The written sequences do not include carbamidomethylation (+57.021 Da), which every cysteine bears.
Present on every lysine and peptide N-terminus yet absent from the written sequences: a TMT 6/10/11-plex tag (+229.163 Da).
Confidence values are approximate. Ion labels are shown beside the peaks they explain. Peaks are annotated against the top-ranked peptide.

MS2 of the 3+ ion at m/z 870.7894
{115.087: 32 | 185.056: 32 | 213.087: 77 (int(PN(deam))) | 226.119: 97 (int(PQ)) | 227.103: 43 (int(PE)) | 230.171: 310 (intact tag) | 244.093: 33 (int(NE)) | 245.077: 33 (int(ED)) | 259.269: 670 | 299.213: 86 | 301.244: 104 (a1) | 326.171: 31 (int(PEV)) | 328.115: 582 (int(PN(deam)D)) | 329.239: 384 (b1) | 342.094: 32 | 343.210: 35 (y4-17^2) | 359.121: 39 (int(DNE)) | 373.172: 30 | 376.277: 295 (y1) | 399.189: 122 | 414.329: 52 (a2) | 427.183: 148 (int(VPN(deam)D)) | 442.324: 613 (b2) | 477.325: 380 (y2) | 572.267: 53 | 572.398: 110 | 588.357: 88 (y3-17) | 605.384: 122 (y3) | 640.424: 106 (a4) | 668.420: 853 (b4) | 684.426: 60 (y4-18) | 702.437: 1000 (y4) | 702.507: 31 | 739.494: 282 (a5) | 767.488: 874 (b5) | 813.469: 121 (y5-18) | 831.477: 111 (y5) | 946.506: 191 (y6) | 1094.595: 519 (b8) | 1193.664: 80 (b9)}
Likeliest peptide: VLPEVPN(deam)DVIDNEDEPQTK
Probability correct: 0.95
Close rivals: n/a
Modified residues: deamidation on N7; Calculated mass: 2609.3478 Da; Mass error: -0.5 ppm; Matched intensity: 86%; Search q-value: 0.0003; Protein: Probable spore germination lipoprotein YlaJ (ylaJ, O07634); Protein positions: 159-177; Precursor neutral mass: 2609.346 Da

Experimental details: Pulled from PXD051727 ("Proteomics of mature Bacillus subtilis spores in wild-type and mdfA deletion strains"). Species: Bacillus subtilis PY79. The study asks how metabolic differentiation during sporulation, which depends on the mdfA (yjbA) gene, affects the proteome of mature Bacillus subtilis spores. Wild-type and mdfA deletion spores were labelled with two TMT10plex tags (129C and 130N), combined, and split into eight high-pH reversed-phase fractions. Sample details: strain: PY79; material: mature spores; extract: high pH reversed-phase peptide fraction; fraction: 1. The protease used was trypsin. MS instrument: Orbitrap Fusion.